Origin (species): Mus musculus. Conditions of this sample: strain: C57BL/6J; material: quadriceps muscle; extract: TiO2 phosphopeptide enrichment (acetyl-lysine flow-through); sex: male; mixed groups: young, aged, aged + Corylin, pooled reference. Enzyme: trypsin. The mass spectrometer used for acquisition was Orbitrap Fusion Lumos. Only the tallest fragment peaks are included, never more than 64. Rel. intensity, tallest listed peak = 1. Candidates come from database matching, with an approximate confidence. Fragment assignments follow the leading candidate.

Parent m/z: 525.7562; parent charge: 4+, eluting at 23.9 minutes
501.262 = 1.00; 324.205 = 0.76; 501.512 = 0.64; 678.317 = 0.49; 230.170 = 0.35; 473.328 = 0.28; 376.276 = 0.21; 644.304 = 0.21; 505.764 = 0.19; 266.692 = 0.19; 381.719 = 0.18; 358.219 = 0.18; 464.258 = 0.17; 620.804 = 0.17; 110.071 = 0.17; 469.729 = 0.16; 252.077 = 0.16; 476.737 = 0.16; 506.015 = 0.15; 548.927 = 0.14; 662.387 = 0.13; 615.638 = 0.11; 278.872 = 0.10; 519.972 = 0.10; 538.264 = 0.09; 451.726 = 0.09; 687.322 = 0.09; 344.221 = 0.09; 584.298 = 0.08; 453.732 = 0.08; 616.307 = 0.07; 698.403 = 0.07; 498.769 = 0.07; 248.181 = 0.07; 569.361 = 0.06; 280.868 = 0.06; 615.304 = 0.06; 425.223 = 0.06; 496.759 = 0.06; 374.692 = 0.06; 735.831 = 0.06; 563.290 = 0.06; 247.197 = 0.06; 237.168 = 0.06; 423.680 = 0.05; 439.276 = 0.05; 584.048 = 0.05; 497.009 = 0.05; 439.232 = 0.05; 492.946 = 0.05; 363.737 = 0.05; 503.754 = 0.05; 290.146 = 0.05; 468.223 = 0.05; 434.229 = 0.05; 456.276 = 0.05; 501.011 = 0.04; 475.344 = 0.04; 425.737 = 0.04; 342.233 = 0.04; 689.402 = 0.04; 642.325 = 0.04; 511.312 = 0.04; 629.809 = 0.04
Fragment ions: 230.170 whole tag, 266.692 y2^2+, 324.205 y3^2+, 358.219 b4^2+, 376.276 y1, 381.719 y4^2+, 439.232 y5^2+, 456.276 b2-17, 464.258 b6^2+, 498.769 b7-98^2+, 501.262 precursor-98^4+, 501.512 precursor-98^4+ 13C, 503.754 y6^2+, 538.264 y7-98^2+, 563.290 b8-98^2+, 569.361 b3-17, 620.804 b9-98^2+, 644.304 y9-98^2+, 678.317 b10-98^2+, 698.403 b4-17, 735.831 b11-98^2+
Best match: [TMT6plex]-SRLEPDS[Phospho]EDDDRK[TMT6plex], 99%
Calculated mass: 2098.9938 Da | Explained intensity: 59% | Bond coverage: 8 of 12 | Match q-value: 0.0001 | Source protein: Unconventional myosin-XVIIIa (Myo18a, A0A4Y5WWJ7) | Location: 2242-2254 | Taxon: Mus musculus | Residues the ladder does not order: S1-E4, P5-D6